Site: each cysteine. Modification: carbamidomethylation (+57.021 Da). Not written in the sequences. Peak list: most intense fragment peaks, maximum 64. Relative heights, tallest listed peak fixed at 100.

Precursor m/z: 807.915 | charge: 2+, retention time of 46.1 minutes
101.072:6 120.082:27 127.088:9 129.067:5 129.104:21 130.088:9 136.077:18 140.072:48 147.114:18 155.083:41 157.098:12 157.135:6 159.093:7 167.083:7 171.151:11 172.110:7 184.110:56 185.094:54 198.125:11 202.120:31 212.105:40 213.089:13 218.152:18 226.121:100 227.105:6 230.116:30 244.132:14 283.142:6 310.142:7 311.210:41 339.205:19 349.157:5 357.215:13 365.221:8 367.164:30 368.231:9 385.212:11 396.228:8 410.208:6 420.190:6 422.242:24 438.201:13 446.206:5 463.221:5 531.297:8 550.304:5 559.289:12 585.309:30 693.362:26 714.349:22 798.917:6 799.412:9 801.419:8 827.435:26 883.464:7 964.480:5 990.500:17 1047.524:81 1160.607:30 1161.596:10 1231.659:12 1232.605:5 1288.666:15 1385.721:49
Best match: QTPGAIGYIEYGFAK
ID confidence: high, 99%
Modifications: none | Formula: C76H111N17O22 | Intensity explained: 68% | Bonds covered: 12 of 14 | Precursor neutral mass: 1613.815 Da
What each peak is: 101.072 [a1]; 120.082 [F immonium]; 127.088 [int. PG-CO]; 129.067 [int. GA]; 129.104 [y1-H2O]; 130.088 [y1-NH3]; 136.077 [Y immonium]; 147.114 [y1]; 155.083 [int. PG]; 202.120 [a2]; 212.105 [b2-H2O]; 213.089 [b2-NH3]; 218.152 [y2]; 226.121 [int. PGA]; 230.116 [b2]; 310.142 [b3-NH3]; 339.205 [int. PGAI]; 365.221 [y3]; 367.164 [b4-NH3]; 396.228 [int. PGAIG]; 422.242 [y4]; 438.201 [b5-NH3]; 463.221 [int. GYIE]; 550.304 [b6-H2O]; 559.289 [int. PGAIGY]; 585.309 [y5]; 693.362 [y13++]; 714.349 [y6]; 798.917 [precursor-H2O++]; 799.412 [precursor-H2O++ M+1]; 827.435 [y7]; 990.500 [y8]; 1047.524 [y9]; 1160.607 [y10]; 1232.605 [b12-H2O]; 1288.666 [y12]; 1385.721 [y13]

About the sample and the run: Protease used: trypsin. Recorded with HCD fragmentation (instrument: Q Exactive HF).